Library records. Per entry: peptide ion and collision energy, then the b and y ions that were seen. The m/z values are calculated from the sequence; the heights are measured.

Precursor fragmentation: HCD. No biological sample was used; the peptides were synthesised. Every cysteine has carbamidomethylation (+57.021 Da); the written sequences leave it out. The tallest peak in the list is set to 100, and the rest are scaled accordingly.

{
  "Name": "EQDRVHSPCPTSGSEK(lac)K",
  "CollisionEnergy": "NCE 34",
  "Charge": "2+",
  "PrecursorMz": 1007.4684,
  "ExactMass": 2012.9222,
  "peaks": [[147.113, 32, "y(1)"], [258.108, 36, "b(2)"], [476.271, 34, "y(3)"], [563.304, 27, "y(4)"], [808.405, 45, "y(7)"], [949.449, 100, "b(8)"]]
}

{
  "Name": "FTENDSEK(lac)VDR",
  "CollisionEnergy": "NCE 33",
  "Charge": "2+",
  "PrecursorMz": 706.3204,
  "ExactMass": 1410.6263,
  "peaks": [[175.119, 72, "y(1)"], [249.123, 33, "b(2)"], [290.146, 38, "y(2)"], [378.166, 3, "b(3)"], [389.214, 39, "y(3)"], [492.209, 3, "b(4)"], [589.330, 44, "y(4)"], [607.236, 2, "b(5)"], [718.373, 31, "y(5)"], [805.405, 89, "y(6)"], [920.432, 60, "y(7)"], [1034.475, 100, "y(8)"], [1163.517, 92, "y(9)"], [1264.565, 27, "y(10)"]]
}

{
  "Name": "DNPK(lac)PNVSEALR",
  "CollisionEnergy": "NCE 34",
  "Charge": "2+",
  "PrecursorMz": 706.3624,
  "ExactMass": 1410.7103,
  "peaks": [[175.119, 3, "y(1)"], [230.077, 7, "b(2)"], [288.203, 1, "y(2)"], [327.130, 3, "b(3)"], [359.240, 3, "y(3)"], [443.243, 3, "y(8)++"], [488.283, 1, "y(4)"], [527.246, 2, "b(4)"], [543.301, 3, "y(9)++"], [575.315, 4, "y(5)"], [591.828, 11, "y(10)++"], [674.383, 2, "y(6)"], [788.426, 3, "y(7)"], [885.479, 100, "y(8)"], [1085.595, 4, "y(9)"], [1182.648, 9, "y(10)"]]
}

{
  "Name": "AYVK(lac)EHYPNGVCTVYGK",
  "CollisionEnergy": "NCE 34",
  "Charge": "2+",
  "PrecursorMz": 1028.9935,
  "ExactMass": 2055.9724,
  "peaks": [[147.113, 20, "y(1)"], [204.134, 65, "y(2)"], [235.108, 31, "b(2)"], [367.198, 77, "y(3)"], [800.394, 68, "b(6)"], [963.457, 100, "b(7)"], [1231.574, 28, "b(10)"], [1330.643, 37, "b(11)"]]
}

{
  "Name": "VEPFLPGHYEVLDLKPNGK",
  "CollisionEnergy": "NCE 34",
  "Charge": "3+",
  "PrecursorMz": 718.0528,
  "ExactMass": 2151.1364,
  "peaks": [[147.113, 46, "y(1)"], [204.134, 15, "y(2)"], [229.118, 51, "b(2)"], [415.230, 100, "y(4)"], [543.325, 41, "y(5)"], [638.351, 12, "y(11)++"], [656.409, 39, "y(6)"], [706.880, 20, "y(12)++"], [783.917, 75, "y(14)++"], [840.459, 17, "y(15)++"], [884.520, 18, "y(8)"], [962.520, 17, "y(17)++"], [983.588, 14, "y(9)"], [1040.520, 25, "b(9)"], [1268.631, 30, "b(11)"], [1275.694, 14, "y(11)"], [1566.828, 14, "y(14)"]]
}

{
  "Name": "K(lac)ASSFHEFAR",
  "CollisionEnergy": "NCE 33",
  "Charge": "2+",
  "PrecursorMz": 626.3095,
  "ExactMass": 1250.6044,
  "peaks": [[175.119, 54, "y(1)"], [272.160, 37, "b(2)"], [359.193, 23, "b(3)"], [393.224, 21, "y(3)"], [447.217, 8, "y(7)++"], [490.733, 19, "y(8)++"], [522.267, 35, "y(4)"], [526.251, 13, "y(9)++"], [659.326, 42, "y(5)"], [806.394, 25, "y(6)"], [893.426, 26, "y(7)"], [980.458, 100, "y(8)"], [1051.496, 40, "y(9)"]]
}

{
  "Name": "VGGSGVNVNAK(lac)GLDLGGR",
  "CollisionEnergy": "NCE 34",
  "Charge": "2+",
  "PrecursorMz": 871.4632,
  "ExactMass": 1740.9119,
  "peaks": [[157.097, 7, "b(2)"], [175.119, 13, "y(1)"], [214.119, 11, "b(3)"], [232.140, 5, "y(2)"], [289.162, 20, "y(3)"], [301.151, 6, "b(4)"], [358.172, 25, "b(5)"], [402.246, 56, "y(4)"], [457.241, 11, "b(6)"], [517.273, 19, "y(5)"], [571.283, 13, "b(7)"], [630.357, 7, "y(6)"], [670.352, 8, "b(8)"], [687.378, 56, "y(7)"], [855.432, 4, "b(10)"], [887.495, 38, "y(8)"], [958.532, 40, "y(9)"], [1055.548, 10, "b(11)"], [1072.575, 100, "y(10)"], [1112.569, 1, "b(12)"], [1171.643, 36, "y(11)"], [1285.686, 73, "y(12)"], [1384.754, 7, "y(13)"], [1441.776, 10, "y(14)"], [1528.808, 1, "y(15)"], [1585.829, 1, "y(16)"], [1642.851, 1, "y(17)"]]
}

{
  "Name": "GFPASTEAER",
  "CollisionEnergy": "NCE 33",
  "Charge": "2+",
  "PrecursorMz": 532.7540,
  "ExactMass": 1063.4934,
  "peaks": [[175.119, 4, "y(1)"], [205.097, 1, "b(2)"], [302.150, 15, "b(3)"], [303.148, 2, "y(5)++"], [304.162, 14, "y(2)"], [346.664, 51, "y(6)++"], [373.187, 15, "b(4)"], [382.183, 3, "y(7)++"], [430.709, 1, "y(8)++"], [692.321, 100, "y(6)"], [763.358, 11, "y(7)"]]
}

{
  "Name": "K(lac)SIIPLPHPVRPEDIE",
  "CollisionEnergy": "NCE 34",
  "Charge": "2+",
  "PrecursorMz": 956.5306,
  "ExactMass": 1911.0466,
  "peaks": [[288.155, 36, "b(2)"], [401.239, 93, "b(3)"], [546.278, 12, "y(9)++"], [594.804, 16, "y(10)++"], [699.872, 12, "y(12)++"], [758.368, 17, "y(6)"], [954.489, 60, "y(8)"], [1091.548, 11, "y(9)"], [1188.601, 59, "y(10)"], [1301.685, 12, "y(11)"], [1398.738, 100, "y(12)"]]
}

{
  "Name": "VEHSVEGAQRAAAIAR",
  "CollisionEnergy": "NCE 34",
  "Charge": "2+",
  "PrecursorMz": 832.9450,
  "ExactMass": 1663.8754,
  "peaks": [[175.119, 100, "y(1)"], [246.156, 29, "y(2)"], [359.240, 28, "y(3)"], [366.177, 14, "b(3)"], [430.277, 38, "y(4)"], [453.209, 16, "b(4)"], [501.314, 39, "y(5)"], [572.352, 79, "y(6)"]]
}

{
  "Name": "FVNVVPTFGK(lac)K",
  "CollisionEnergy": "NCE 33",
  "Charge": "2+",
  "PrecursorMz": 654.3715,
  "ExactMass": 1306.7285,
  "peaks": [[147.113, 3, "y(1)"], [247.144, 17, "b(2)"], [347.229, 5, "y(2)"], [361.187, 42, "b(3)"], [375.213, 3, "y(6)++"], [404.250, 10, "y(3)"], [424.747, 1, "y(7)++"], [460.255, 16, "b(4)"], [551.319, 12, "y(4)"], [559.324, 2, "b(5)"], [652.366, 5, "y(5)"], [749.419, 100, "y(6)"], [848.488, 32, "y(7)"], [947.556, 8, "y(8)"], [1061.599, 22, "y(9)"], [1160.667, 4, "y(10)"]]
}